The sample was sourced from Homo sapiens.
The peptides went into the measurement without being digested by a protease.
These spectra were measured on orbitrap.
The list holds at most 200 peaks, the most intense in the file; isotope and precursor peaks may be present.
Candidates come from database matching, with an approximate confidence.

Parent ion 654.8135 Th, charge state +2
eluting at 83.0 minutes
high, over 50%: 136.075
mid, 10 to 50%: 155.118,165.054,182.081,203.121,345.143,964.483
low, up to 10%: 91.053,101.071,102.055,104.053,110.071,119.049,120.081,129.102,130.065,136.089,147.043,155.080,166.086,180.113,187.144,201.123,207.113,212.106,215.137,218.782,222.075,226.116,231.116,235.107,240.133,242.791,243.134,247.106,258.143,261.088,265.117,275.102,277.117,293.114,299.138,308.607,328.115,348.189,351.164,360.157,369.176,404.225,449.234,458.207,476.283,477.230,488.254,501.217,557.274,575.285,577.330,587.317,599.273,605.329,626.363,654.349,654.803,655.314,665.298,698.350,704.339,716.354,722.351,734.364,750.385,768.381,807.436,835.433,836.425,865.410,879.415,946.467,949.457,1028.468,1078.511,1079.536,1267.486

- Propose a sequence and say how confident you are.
  VMEKSFLEYY
ID confidence: almost certain, 99%

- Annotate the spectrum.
  102.06 [imm(E)], 104.05 [imm(M)], 120.08 [imm(F)], 136.08 [imm(Y)], 182.08 [y1], 203.12 [a2], 207.11 [internal SF-CO], 215.14 [internal LE-CO], 231.12 [b2], 235.11 [internal SF], 240.13 [internal EK-H2O], 243.13 [internal LE], 258.14 [internal EK], 261.09 [internal ME], 265.12 [internal EY-CO], 275.10 [internal EY-H2O], 293.11 [internal EY], 345.14 [y2], 348.19 [internal SFL], 360.16 [b3], 476.28 [internal KSFL], 477.23 [internal SFLE], 488.25 [b4], 557.27 [b5-H2O], 575.29 [b5], 704.34 [b6-H2O], 722.35 [b6], 807.44 [a7], 835.43 [b7], 946.47 [b8-H2O], 949.46 [y7], 964.48 [b8], 1078.51 [y8]